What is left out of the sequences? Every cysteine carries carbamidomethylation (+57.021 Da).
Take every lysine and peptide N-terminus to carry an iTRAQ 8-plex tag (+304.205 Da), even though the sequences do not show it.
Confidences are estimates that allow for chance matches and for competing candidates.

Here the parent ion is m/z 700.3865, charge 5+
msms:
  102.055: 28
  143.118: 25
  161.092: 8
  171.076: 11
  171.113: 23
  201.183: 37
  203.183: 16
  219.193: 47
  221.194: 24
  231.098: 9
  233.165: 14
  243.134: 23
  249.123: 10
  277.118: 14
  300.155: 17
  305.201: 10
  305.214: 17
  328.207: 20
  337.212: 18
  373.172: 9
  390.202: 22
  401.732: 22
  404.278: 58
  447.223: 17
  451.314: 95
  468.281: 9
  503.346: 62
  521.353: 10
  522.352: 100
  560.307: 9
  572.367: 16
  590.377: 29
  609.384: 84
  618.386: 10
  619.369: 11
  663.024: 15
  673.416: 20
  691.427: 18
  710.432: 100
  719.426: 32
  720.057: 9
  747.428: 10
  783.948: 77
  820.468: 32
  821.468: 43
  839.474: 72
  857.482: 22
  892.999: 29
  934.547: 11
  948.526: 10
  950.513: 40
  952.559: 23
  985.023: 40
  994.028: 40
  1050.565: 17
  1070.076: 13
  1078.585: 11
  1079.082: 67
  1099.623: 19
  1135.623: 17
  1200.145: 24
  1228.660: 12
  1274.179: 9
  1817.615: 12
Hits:
  VVSTEQGKEFADSLGIEFLETSAK, almost certain
Mass error: -3.1 ppm; Backbone bonds with an ion: 22 of 23; Neutral mass: 3496.896 Da; Order not fixed by the main ion series: G7-K8
Annotation: E immonium (102.055) | internal LG-CO (143.118) | internal LG (171.113) | internal TE (231.098) | internal IE (243.134) | internal EF-CO (249.123) | internal EF (277.118) | internal GIE (300.155) | intact tag (305.214) | internal DSLG (373.172) | internal IEF (390.202) | b(1) (404.278) | internal GIEF (447.223) | y(1) (451.314) | b(2) (503.346) | y(2) (522.352) | b(3)-H2O (572.367) | b(3) (590.377) | y(3) (609.384) | internal QGK (618.386) | internal GKE (619.369) | b(4)-H2O (673.416) | b(4) (691.427) | y(4) (710.432) | b(8) 2+ (719.426) | y(11)-H2O 2+ (747.428) | b(9) 2+ (783.948) | b(5) (820.468) | y(5)-H2O (821.468) | y(5) (839.474) | b(10) 2+ (857.482) | b(11) 2+ (892.999) | y(6)-H2O (934.547) | b(6) (948.526) | b(12) 2+ (950.513) | y(6) (952.559) | b(13)-H2O 2+ (985.023) | b(13) 2+ (994.028) | b(14) 2+ (1050.565) | b(15)-H2O 2+ (1070.076) | b(15) 2+ (1079.082) | y(7) (1099.623) | b(16) 2+ (1135.623) | b(17) 2+ (1200.145) | y(8) (1228.660)

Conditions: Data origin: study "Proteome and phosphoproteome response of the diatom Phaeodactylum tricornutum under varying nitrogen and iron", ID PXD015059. Source organism: Phaeodactylum tricornutum. For these measurements the instrument was LTQ Orbitrap Velos.